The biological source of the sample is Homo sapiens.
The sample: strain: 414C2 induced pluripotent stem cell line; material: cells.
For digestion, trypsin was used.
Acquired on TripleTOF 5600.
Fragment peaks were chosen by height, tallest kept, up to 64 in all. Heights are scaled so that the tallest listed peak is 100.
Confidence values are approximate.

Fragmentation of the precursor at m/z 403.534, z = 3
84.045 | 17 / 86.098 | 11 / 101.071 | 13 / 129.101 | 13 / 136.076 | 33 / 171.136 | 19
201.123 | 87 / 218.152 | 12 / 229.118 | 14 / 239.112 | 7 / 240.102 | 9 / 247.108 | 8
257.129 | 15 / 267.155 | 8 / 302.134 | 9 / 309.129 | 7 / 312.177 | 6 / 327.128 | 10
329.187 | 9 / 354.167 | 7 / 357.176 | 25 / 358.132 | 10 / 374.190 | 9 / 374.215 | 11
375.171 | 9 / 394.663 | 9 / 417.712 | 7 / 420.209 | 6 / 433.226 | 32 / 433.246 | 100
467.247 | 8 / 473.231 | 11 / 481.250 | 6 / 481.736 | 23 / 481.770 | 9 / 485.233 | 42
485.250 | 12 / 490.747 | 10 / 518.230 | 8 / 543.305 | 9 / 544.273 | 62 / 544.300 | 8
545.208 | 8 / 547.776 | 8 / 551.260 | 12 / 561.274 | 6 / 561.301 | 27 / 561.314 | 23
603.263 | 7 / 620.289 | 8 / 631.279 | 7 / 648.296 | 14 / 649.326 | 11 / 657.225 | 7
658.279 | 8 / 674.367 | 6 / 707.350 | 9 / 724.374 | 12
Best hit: DLQQYQSQAK
Estimated confidence: 99%
Theoretical neutral mass: 1207.5833 Da; Bonds covered: 6 of 9; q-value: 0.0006; Protein match: Vesicle-trafficking protein SEC22b (SEC22B, O75396); Species: Homo sapiens; Order not fixed by the main ion series: D1-L2, S7-Q8, A9-K10
Peak assignments:
84.045  imm. Q-NH3
86.098  imm. L/I
101.071  imm. Q
129.101  y1-H2O+
136.076  imm. Y
201.123  a2+
218.152  y2+
229.118  b2+
329.187  a3+
354.167  y6-NH3++
357.176  b3+
417.712  y7-H2O++
433.246  y4+
481.736  y8-H2O++
485.233  b4+
490.747  y8++
544.273  y5-NH3+
561.301  y5+
631.279  b5-NH3+
648.296  b5+
724.374  y6+